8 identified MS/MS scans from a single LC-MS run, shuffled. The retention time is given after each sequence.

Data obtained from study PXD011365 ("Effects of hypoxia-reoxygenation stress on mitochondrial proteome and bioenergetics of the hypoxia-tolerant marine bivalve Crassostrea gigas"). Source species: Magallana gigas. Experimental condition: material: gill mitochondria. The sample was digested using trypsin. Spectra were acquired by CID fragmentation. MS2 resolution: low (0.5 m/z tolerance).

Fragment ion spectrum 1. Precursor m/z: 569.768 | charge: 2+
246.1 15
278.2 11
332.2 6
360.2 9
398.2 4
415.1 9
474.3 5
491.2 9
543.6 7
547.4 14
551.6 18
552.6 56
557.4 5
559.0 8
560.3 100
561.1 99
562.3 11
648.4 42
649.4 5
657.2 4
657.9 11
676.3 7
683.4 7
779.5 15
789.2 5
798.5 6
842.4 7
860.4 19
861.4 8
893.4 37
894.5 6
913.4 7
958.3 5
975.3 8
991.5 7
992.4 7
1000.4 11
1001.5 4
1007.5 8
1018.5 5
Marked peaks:
547.4,y(5)
648.4,y(6)
779.5,y(7)
893.4,y(8)
1007.5,y(9)
360.2,b(3)
491.2,b(4)
992.4,b(9)
474.3,b(4)-17
332.2,a(3)
246.1,b(2) or y(2)
560.3,p-18^2
649.4,y(6) 13C
894.5,y(8) 13C
Call: MNNMTSDVVK [0.90]
Eluted at 27.5 min

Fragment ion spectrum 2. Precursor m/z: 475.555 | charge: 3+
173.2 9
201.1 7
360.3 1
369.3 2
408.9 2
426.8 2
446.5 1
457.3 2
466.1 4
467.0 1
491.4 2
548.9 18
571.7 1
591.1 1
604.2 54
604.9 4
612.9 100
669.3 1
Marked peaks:
491.4,y(8)^2
548.9,y(9)^2
612.9,y(10)^2
201.1,b(2)
173.2,a(2)
604.2,y(10)-18^2 or y(10)-17^2
Call: SLQDEDEDAFKK [0.99]
Eluted at 30.5 min

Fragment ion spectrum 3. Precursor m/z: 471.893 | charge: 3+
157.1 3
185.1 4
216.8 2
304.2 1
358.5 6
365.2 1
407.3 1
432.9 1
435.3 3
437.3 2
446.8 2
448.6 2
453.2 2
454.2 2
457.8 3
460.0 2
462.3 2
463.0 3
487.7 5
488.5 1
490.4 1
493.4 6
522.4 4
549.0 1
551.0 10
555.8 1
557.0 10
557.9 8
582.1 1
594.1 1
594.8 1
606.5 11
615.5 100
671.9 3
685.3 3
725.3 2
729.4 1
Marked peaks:
435.3,y(3)
522.4,y(4)
685.3,y(5)
457.8,y(7)^2
493.4,y(8)^2
615.5,y(10)^2
671.9,y(11)^2
185.1,b(2)
606.5,y(10)-18^2
Call: ALDEATKYSMER [0.99]
Eluted at 33.2 min

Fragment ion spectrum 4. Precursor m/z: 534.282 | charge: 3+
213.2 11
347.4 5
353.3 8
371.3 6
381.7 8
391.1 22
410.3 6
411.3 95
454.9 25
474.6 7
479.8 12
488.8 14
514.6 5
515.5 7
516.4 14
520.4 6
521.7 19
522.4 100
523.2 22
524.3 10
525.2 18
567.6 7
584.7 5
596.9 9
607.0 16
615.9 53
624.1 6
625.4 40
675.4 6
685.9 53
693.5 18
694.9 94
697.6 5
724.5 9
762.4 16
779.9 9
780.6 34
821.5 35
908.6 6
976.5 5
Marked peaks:
625.4,y(5)
724.5,y(6)
821.5,y(7)
411.3,y(7)^2
908.6,y(8)
454.9,y(8)^2
567.6,y(11)^2
615.9,y(12)^2
694.9,y(14)^2
213.2,b(2)
371.3,b(4)
693.5,b(8)
347.4,b(8)^2
780.6,b(9)
976.5,b(11)
488.8,b(11)^2
520.4,y(4)-18
607.0,y(12)-18^2
685.9,y(14)-18^2
353.3,b(4)-18
675.4,b(8)-18
762.4,b(9)-18
381.7,b(9)-18^2
479.8,b(11)-18^2
596.9,b(13)-18^2
391.1,b(9)^2 or y(3)
Call: VLSAPPGASPVSFSER [0.99]
Eluted at 48.0 min

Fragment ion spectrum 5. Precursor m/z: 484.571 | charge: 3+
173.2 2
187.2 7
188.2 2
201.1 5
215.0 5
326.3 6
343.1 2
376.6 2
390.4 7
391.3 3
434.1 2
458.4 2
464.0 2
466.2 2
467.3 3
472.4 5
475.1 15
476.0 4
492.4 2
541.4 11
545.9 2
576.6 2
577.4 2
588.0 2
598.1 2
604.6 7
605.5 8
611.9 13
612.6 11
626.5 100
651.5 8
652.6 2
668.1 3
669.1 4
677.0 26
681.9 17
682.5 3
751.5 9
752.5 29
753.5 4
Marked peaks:
651.5,y(5)
326.3,y(5)^2
541.4,y(8)^2
598.1,y(9)^2
626.5,y(10)^2
677.0,y(11)^2
201.1,b(2)
475.1,y(7)-18^2 or y(7)-17^2
652.6,y(5) 13C
Call: VTGIDWEPQHNR [0.98]
Eluted at 37.6 min

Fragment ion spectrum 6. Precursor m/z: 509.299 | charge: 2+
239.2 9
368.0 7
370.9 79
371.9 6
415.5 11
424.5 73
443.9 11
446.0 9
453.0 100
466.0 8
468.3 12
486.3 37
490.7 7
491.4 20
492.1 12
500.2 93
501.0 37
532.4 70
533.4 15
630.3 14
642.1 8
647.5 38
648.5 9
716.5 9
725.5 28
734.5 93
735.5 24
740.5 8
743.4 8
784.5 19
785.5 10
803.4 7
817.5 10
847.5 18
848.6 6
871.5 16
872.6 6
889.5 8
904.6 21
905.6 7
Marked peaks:
532.4,y(5)
647.5,y(6)
734.5,y(7)
368.0,y(7)^2
847.5,y(8)
424.5,y(8)^2
904.6,y(9)
453.0,y(9)^2
486.3,b(5)
630.3,b(7)
743.4,b(8)
871.5,b(9)
716.5,y(7)-18
443.9,y(9)-18^2
468.3,b(5)-18
725.5,b(8)-18
500.2,p-18^2
533.4,y(5) 13C
648.5,y(6) 13C
735.5,y(7) 13C
848.6,y(8) 13C
872.6,b(9) 13C
905.6,y(9) 13C
Call: LGLSDGSIKK [0.99]
Eluted at 26.1 min

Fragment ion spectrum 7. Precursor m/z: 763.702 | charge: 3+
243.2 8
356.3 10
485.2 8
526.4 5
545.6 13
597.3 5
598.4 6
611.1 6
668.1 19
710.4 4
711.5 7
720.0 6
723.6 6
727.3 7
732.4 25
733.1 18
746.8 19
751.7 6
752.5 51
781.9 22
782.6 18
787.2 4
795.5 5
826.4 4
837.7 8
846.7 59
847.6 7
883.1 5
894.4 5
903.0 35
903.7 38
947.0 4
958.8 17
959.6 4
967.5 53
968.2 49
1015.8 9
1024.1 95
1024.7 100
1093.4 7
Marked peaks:
526.4,y(4)
597.3,y(5)
711.5,y(6)
545.6,y(10)^2
668.1,y(12)^2
732.4,y(13)^2
781.9,y(14)^2
846.7,y(15)^2
903.0,y(16)^2
967.5,y(17)^2
1024.1,y(18)^2
243.2,b(2)
356.3,b(3)
485.2,b(4)
598.4,b(5)
727.3,b(6)
826.4,b(7)
723.6,y(13)-18^2
710.4,b(6)-17
958.8,y(17)-18^2 or y(17)-17^2
Call: NQLELEVENMGAHLNAYTSR [0.99]
Eluted at 69.8 min

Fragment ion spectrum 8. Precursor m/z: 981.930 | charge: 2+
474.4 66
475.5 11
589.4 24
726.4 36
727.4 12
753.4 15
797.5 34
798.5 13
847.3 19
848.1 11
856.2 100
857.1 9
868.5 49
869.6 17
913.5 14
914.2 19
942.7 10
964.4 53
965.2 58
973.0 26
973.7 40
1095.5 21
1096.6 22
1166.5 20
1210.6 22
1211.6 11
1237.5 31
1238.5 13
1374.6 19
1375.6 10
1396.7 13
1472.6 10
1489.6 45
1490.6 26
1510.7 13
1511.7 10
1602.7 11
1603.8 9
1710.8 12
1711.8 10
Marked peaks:
474.4,y(4)
589.4,y(5)
726.4,y(6)
797.5,y(7)
868.5,y(8)
1096.6,y(10)
1210.6,y(11)
1396.7,y(13)
1510.7,y(14)
1710.8,y(16)
856.2,y(16)^2
913.5,y(17)^2
753.4,b(7)
1095.5,b(10)
1166.5,b(11)
1237.5,b(12)
1374.6,b(13)
1489.6,b(14)
1602.7,b(15)
964.4,b(9)-18
1472.6,b(14)-17
973.0,p-18^2
475.5,y(4) 13C
727.4,y(6) 13C
798.5,y(7) 13C
869.6,y(8) 13C
1211.6,y(11) 13C
1238.5,b(12) 13C
1375.6,b(13) 13C
1490.6,b(14) 13C
1511.7,y(14) 13C
1603.8,b(15) 13C
1711.8,y(16) 13C
Call: HDAENGENDIAAHDIGER [0.99]
Eluted at 28.2 min